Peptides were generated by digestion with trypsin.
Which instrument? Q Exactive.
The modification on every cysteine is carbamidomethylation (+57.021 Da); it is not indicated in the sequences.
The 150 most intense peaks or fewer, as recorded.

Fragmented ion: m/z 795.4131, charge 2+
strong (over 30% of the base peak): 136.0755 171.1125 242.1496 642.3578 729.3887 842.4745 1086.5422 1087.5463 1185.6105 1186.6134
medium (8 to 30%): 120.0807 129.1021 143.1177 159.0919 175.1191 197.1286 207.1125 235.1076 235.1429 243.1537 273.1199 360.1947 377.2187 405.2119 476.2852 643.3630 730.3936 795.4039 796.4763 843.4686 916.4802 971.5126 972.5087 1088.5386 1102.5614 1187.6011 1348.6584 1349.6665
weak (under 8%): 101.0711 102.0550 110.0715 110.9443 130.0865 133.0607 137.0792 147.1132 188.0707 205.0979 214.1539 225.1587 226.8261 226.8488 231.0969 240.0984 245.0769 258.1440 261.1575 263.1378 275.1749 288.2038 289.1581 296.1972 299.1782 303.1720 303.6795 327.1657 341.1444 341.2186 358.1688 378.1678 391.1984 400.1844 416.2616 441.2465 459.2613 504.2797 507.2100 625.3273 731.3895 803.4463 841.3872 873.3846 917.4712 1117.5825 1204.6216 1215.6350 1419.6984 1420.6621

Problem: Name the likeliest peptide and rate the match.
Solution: GLAYVDELSPEQIR
Match probability: 0.99
Other possibilities: -

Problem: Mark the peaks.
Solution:
  101.0711 immonium Q
  102.0550 immonium E
  136.0755 immonium Y
  137.0792 immonium Y isotope
  143.1177 a_2
  171.1125 b_2
  175.1191 y_1
  207.1125 int. AY-CO
  214.1539 a_3
  235.1076 int. AY
  235.1429 int. YV-CO
  242.1496 b_3
  243.1537 b_3 isotope
  245.0769 int. DE
  263.1378 int. YV
  288.2038 y_2
  377.2187 a_4
  378.1678 int. YVD
  405.2119 b_4
  416.2616 y_3
  476.2852 a_5
  504.2797 b_5
  507.2100 int. YVDE
  625.3273 y_5-NH3
  642.3578 y_5
  643.3630 y_5 isotope
  729.3887 y_6
  730.3936 y_6 isotope
  842.4745 y_7
  971.5126 y_8
  972.5087 y_8 isotope
  1086.5422 y_9
  1087.5463 y_9 isotope
  1185.6105 y_10
  1186.6134 y_10 isotope
  1348.6584 y_11
  1349.6665 y_11 isotope
  1419.6984 y_12

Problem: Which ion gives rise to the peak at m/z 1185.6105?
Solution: Peak m/z 1185.6105 -> y_10: the last 10 residues (VDELSPEQIR), charge 1+.

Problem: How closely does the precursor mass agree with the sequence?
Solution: The m/z calculates to 795.4121, so the error is +1.2 ppm.

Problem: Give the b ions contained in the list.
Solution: b2, b3, b4 and b5.